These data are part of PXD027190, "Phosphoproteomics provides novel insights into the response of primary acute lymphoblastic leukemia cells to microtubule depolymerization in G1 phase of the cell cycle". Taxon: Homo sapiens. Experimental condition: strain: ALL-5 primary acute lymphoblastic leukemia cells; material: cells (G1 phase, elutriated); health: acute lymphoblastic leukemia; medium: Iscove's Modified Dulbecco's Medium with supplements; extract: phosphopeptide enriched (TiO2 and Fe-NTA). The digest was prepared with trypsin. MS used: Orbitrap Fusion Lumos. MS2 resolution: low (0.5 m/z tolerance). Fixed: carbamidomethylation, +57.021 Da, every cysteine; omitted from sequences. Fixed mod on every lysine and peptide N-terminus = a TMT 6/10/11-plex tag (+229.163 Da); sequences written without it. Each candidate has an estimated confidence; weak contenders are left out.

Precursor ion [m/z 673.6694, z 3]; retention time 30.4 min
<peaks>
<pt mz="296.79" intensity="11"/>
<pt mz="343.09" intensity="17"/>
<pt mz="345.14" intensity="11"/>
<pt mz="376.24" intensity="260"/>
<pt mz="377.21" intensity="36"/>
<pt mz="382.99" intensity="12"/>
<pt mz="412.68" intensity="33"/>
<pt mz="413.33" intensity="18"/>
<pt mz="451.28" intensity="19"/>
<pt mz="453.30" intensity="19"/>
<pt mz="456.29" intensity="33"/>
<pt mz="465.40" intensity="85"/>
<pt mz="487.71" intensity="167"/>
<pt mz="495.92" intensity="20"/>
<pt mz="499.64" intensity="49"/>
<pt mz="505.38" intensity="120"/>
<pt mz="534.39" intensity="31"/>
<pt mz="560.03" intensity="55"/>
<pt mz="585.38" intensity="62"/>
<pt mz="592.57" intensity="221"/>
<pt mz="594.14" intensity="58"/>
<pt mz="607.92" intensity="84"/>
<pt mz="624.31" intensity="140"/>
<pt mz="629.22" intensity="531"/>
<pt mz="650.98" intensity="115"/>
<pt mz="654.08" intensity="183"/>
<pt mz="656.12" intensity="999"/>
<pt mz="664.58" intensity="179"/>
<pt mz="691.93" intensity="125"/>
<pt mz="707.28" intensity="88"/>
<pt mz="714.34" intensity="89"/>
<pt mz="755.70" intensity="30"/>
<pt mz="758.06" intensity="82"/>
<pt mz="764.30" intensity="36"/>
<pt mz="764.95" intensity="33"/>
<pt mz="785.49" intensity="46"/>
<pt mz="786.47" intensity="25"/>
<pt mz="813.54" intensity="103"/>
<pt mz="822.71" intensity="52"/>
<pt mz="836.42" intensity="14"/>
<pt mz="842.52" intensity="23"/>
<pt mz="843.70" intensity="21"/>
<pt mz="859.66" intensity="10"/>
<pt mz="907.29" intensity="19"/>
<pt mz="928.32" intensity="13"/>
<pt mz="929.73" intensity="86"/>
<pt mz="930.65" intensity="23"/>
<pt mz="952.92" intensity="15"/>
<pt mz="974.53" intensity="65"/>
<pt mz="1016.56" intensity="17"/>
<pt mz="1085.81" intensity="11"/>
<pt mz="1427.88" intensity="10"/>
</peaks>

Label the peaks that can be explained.
* 376.24 = y1
* 505.38 = y2
* 707.28 = y4
* 456.29 = b2
* 585.38 = b3
* 785.49 = b5
* 842.52 = b6
* 929.73 = b7
* 465.40 = b7^2+
* 1016.56 = b8
* 714.34 = b11^2+
* 758.06 = b12^2+
* 822.71 = b13^2+
* 607.92 = b10-H3PO4^2+
* 813.54 = b13-H2O^2+
* 592.57 = b9^2+ or y3
* 377.21 = y1 isotope
* 786.47 = b5 isotope
* 930.65 = b7 isotope

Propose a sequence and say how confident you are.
{"ILELSGSSS[+79.9663]EDSEK": 0.90, "ILELSGSS[+79.9663]SEDSEK": 0.10}

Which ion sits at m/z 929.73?
What appears at m/z 929.73 is b7, namely the first 7 residues (ILELSGS), charge 1+.